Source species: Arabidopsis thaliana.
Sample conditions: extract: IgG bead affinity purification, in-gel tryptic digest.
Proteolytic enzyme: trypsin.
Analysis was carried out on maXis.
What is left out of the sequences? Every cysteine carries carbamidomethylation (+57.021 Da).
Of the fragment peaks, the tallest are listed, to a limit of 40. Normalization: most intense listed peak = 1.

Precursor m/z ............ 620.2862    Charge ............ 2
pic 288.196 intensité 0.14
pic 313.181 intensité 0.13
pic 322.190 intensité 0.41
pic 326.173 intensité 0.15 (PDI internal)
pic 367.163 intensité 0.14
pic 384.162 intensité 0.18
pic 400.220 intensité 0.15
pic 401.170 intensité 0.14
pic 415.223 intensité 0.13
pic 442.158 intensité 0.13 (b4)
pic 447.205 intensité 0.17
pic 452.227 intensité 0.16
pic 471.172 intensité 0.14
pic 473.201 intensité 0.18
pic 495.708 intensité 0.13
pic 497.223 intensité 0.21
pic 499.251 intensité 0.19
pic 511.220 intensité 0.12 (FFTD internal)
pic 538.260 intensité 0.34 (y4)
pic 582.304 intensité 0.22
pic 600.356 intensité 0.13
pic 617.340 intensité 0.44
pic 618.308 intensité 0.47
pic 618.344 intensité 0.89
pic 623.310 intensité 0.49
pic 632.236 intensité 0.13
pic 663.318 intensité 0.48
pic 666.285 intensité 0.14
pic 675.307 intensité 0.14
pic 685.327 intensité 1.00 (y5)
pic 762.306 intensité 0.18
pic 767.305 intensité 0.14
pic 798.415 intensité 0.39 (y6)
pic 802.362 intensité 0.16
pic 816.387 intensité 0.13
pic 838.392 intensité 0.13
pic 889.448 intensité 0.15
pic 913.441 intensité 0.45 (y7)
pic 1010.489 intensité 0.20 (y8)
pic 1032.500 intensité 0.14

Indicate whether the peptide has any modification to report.
No, none.

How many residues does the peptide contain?
The peptide is 10 residues long.

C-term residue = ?
R, arginine.

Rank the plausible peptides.
1) DNPDIFFTDR (99%)